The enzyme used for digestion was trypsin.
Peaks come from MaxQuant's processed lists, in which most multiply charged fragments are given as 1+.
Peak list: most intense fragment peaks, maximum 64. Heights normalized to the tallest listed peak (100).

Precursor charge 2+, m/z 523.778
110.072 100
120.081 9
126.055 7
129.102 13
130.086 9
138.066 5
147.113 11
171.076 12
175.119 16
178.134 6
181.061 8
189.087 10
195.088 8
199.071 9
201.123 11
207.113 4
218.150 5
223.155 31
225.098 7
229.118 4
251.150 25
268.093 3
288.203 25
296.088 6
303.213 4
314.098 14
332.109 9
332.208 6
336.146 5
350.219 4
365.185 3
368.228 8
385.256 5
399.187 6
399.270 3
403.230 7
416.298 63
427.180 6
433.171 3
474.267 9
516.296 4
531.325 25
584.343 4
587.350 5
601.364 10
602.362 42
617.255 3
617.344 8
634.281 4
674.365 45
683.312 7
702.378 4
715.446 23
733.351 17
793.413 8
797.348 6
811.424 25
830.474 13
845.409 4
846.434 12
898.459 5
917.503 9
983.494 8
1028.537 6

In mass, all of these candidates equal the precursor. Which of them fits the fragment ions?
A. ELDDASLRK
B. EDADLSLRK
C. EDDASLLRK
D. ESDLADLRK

D, which is ESDLADLRK. Matched b and y ions per candidate: 4 for A, 4 for B, 4 for C and 9 for D.

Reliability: 99%
Ion assignments:
mz,ion
129.102,y1-H2O+
130.086,y1-NH3+
147.113,y1+
189.087,a2+
199.071,b2-H2O+
303.213,y2+
314.098,b3-H2O+
332.109,b3+
399.270,y3-NH3+
416.298,y3+
427.180,b4-H2O+
531.325,y4+
602.362,y5+
715.446,y6+
830.474,y7+
917.503,y8+